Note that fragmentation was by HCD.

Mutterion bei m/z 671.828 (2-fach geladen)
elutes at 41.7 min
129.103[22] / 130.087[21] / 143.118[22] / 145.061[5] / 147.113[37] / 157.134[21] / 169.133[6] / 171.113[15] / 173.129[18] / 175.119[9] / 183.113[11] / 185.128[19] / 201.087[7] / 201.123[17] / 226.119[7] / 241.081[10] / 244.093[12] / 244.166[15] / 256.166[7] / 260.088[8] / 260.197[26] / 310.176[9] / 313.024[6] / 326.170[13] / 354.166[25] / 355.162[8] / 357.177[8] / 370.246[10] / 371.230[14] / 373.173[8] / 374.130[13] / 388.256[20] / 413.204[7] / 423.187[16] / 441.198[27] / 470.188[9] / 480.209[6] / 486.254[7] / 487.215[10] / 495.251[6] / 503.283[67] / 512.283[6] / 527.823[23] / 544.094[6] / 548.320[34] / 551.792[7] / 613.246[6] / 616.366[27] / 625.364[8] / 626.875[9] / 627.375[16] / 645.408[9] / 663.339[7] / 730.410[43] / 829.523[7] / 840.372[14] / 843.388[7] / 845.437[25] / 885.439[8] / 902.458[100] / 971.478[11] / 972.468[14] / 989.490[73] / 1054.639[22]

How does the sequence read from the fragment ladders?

The precursor m/z of 671.828 at charge 2+ translates to a neutral mass of 1341.641 Da.

The y series is read from the C-terminus and starts from water plus a proton (19.018):
y1 147.113: +128.095 = K
y2 260.197: +113.084 = L/I
y3 388.256: +128.059 = Q
y4 503.283: +115.027 = D
y5 616.366: +113.083 = L/I
y6 730.410: +114.044 = N
y7 845.437: +115.027 = D
y8 902.458: +57.021 = G
y9 989.490: +87.032 = S
Step from the final y ion to the whole peptide (MH+): 353.16 = a gap, not read here

Stepping through the b ions from the N-terminus, beginning from a proton (1.007):
b? 241.081: +240.074 = a gap, not read here
b? 354.166: +113.085 = L/I
b? 441.198: +87.032 = S
b? 613.246: +172.048 = a gap consistent with D + G
b? 840.372: +227.126 = a gap consistent with A + R, or L/I + N, or Q + V

These steps get as far as {240.074}LSGDNLDQLK, leaving the gaps open. L stands for leucine or isoleucine, which have the same mass.

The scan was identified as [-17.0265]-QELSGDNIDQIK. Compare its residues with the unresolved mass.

[-17.0265]-QE accounts for the 240.074 gap (calc. 240.075).
Its calculated mass is 1341.641 Da, and the precursor gives 1341.641.

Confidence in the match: almost certain
Assignments: y1-H2O at 129.103, y1-NH3 at 130.087, int SG at 145.061, y1 at 147.113, int LS-CO at 173.129, int LS-H2O at 183.113, int LS at 201.123, b2 at 241.081, int DQ at 244.093, int SGD at 260.088, y2 at 260.197, a3 at 326.170, b3 at 354.166, int IDQ at 357.177, y3-H2O at 370.246, y3-NH3 at 371.230, int LSGD at 373.173, int SGDN at 374.130, y3 at 388.256, a4 at 413.204, b4-H2O at 423.187, b4 at 441.198, b5-H2O at 480.209, y4-NH3 at 486.254, y9 2+ at 495.251, y4 at 503.283, y10 2+ at 551.792, b6 at 613.246, y5 at 616.366, y6 at 730.410, b8 at 840.372, y7 at 845.437, y8-NH3 at 885.439, y8 at 902.458, y9-H2O at 971.478, y9-NH3 at 972.468, y9 at 989.490